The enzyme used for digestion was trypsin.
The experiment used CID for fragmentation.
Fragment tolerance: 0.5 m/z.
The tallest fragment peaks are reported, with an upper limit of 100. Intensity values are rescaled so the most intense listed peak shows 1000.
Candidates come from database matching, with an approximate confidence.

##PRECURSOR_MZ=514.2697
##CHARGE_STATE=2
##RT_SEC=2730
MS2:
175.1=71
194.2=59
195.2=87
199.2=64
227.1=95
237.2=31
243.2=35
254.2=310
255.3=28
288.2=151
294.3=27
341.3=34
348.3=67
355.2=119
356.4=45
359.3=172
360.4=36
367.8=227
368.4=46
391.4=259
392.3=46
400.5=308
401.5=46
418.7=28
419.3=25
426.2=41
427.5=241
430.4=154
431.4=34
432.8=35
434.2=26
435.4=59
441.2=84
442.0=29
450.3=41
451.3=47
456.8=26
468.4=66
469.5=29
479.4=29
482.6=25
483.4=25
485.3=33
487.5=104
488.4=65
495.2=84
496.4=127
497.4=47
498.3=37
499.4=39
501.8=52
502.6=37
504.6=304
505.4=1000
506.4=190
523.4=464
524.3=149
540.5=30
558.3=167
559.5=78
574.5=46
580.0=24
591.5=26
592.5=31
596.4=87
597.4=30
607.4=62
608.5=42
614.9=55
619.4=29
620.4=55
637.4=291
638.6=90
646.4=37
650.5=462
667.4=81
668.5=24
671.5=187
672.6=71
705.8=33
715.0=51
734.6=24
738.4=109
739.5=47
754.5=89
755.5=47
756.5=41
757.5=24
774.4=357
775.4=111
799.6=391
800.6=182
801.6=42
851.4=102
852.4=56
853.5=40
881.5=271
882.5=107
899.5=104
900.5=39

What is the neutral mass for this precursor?
1026.525 Da, from (m/z − 1.00728) × 2.

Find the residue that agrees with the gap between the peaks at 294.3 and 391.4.
The peaks are 97.1 apart, matching proline (P) with residue mass 97.1.

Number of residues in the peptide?
Length: 9 residues.

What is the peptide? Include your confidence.
PRPGDNPFK, secure, 99%

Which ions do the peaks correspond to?
  237.2 b2-NH3
  254.2 b2
  294.3 y2
  391.4 y3
  392.3 y3 isotope
  523.4 b5
  524.3 b5 isotope
  619.4 b6-H2O
  637.4 b6
  638.6 b6 isotope
  734.6 b7
  774.4 y7
  775.4 y7 isotope
  881.5 b8
  882.5 b8 isotope

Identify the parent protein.
Guanine nucleotide-binding protein subunit gamma (CGI_10015431, K1QCN7), residues 54 to 62.

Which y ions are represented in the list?
y2, y3 and y7.

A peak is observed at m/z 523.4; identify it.
The ion b5 accounts for m/z 523.4: the first 5 residues (PRPGD), charge 1+.

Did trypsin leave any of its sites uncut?
Missed cleavages: none.